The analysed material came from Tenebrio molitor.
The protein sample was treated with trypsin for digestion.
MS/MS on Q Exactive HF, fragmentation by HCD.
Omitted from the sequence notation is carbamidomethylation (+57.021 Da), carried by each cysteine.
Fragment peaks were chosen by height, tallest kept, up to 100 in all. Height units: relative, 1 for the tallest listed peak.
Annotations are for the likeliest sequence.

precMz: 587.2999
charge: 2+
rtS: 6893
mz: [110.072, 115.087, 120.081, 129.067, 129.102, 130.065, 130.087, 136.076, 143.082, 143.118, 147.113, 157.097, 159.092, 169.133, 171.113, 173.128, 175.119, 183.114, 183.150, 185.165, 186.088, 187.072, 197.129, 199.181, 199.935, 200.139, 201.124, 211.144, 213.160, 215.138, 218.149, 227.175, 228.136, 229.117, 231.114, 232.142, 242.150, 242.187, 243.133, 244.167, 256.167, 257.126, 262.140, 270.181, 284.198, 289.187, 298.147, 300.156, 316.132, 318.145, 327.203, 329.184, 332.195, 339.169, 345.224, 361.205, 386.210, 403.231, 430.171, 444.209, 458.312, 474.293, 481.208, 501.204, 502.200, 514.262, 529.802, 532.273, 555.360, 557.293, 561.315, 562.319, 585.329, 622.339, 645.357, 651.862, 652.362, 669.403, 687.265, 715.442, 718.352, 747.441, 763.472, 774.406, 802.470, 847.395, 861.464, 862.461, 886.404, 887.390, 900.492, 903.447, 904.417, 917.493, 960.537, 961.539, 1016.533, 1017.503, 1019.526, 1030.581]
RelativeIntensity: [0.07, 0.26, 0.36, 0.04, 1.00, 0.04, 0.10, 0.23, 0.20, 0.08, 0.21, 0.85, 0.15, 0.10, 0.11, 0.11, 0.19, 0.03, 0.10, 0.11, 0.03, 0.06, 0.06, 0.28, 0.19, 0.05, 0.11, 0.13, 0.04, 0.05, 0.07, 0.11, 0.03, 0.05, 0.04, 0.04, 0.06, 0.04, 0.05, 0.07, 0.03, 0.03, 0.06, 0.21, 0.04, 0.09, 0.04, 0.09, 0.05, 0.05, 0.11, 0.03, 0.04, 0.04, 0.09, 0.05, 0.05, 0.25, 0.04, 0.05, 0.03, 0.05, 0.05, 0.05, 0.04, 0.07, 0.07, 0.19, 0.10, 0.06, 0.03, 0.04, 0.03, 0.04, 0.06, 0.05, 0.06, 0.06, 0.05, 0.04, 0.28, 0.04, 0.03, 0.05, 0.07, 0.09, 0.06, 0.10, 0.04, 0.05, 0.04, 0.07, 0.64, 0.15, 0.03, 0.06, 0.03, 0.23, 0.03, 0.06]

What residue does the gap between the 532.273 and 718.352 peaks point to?
A difference of 186.079 is observed; it matches tryptophan (W), residue mass 186.079.

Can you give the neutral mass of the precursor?
1172.585 Da, where the mass equals 2 times (m/z − 1.00728).

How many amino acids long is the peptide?
A total of 10 residues.

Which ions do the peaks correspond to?
115.09 AA-CO internal
129.10 a1
130.09 y1-NH3
143.08 AA internal
143.12 LG-CO internal
147.11 y1
157.10 b1
159.09 imm. W
171.11 LG internal
186.09 NA internal
187.07 GE internal
200.14 y2-H2O
201.12 y2-NH3
218.15 y2
242.19 a2
257.13 NAA internal
270.18 b2
289.19 y3
300.16 LGE internal
327.20 b3
403.23 y4
430.17 WEN internal
514.26 y5-H2O
532.27 y5
718.35 y6
847.40 y7
886.40 y8-H2O
887.39 y8-NH3
904.42 y8
1017.50 y9

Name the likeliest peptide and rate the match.
(carb)-LLGEWENAAK
Estimated probability: 85%

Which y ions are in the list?
y1, y2, y3, y4, y5, y6, y7, y8 and y9.

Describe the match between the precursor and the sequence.
Error in ppm: +2.3 (calculated m/z 587.2986).